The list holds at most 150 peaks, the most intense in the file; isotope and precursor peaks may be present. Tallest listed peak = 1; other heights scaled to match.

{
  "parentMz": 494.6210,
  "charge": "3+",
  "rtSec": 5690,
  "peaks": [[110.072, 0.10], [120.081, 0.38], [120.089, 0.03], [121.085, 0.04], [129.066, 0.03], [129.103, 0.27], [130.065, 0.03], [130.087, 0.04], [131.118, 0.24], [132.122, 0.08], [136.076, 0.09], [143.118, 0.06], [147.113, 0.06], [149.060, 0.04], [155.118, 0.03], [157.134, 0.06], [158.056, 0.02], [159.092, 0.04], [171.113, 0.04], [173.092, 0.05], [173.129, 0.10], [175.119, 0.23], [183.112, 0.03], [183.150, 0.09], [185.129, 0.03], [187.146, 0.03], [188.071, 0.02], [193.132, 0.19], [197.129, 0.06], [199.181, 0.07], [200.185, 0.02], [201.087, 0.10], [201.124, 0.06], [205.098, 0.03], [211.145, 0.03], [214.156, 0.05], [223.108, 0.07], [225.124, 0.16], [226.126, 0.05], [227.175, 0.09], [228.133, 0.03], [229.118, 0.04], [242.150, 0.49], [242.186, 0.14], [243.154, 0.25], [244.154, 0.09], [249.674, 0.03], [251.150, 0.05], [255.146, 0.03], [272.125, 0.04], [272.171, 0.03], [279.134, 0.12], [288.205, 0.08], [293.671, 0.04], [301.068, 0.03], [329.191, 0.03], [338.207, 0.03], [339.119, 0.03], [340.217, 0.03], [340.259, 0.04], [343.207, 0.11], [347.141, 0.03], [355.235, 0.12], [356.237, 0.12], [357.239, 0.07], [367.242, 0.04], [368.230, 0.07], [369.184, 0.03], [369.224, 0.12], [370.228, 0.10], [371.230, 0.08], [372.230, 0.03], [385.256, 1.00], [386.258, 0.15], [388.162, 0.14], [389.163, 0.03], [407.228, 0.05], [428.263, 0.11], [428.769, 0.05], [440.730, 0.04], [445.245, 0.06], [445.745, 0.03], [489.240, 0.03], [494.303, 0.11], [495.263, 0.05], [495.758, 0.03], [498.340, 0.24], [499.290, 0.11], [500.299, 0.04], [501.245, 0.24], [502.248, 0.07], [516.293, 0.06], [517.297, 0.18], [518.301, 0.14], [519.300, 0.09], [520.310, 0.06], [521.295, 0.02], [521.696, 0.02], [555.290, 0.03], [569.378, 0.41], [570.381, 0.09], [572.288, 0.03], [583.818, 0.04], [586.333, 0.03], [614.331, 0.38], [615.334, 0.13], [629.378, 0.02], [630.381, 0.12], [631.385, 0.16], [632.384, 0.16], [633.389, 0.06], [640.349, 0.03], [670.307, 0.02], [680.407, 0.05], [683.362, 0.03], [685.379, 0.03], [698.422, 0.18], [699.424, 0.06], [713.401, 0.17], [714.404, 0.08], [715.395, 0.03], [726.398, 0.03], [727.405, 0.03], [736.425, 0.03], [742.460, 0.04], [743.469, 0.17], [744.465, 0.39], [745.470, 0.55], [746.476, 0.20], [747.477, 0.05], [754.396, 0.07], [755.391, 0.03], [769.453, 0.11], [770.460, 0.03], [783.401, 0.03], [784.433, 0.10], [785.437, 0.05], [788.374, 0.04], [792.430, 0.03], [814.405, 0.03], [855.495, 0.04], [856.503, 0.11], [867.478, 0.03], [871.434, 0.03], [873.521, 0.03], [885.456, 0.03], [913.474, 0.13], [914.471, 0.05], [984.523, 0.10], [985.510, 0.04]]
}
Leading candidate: SYHLIVAEALPLR
Confidence in the match: 99%
Modifications: none
Calculated monoisotopic mass: 1480.8402 Da
Precursor error: +0.7 ppm
Intensity explained: 35%
Backbone bonds with an ion: 10 of 12
Protein: Uncharacterized protein YDR514C (YDR514C, Q04408)
Location: 239-251
Observed mass: 1480.841 Da
Fragment ions: 175.119 [y(1)+], 288.205 [y(2)+], 385.256 [y(3)+], 193.132 [y(3)++], 498.340 [y(4)+], 249.674 [y(4)++], 569.378 [y(5)+], 698.422 [y(6)+], 769.453 [y(7)+], 388.162 [b(3)+], 501.245 [b(4)+], 614.331 [b(5)+], 713.401 [b(6)+], 784.433 [b(7)+], 913.474 [b(8)+], 984.523 [b(9)+], 368.230 [y(3)-NH3+], 680.407 [y(6)-H2O+], 223.108 [a(2)+], 586.333 [a(5)+], 272.125 [int AEA], 110.072 [imm. H], 136.076 [imm. Y], 386.258 [y(3)+ M+1], 389.163 [b(3)+ M+1], 502.248 [b(4)+ M+1], 570.381 [y(5)+ M+1], 615.334 [b(5)+ M+1], 699.424 [y(6)+ M+1], 714.404 [b(6)+ M+1], 770.460 [y(7)+ M+1], 785.437 [b(7)+ M+1], 914.471 [b(8)+ M+1]

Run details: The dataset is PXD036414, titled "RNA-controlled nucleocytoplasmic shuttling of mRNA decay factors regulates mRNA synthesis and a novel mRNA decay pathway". In terms of species, the sample is from Saccharomyces cerevisiae. Sample details: treatment: anti-FLAG pull-down (bait Xrn1-FLAG); extract: SDS-PAGE in-gel tryptic digest. Digestion of the proteins employed trypsin. Data were collected with HCD fragmentation on Q Exactive.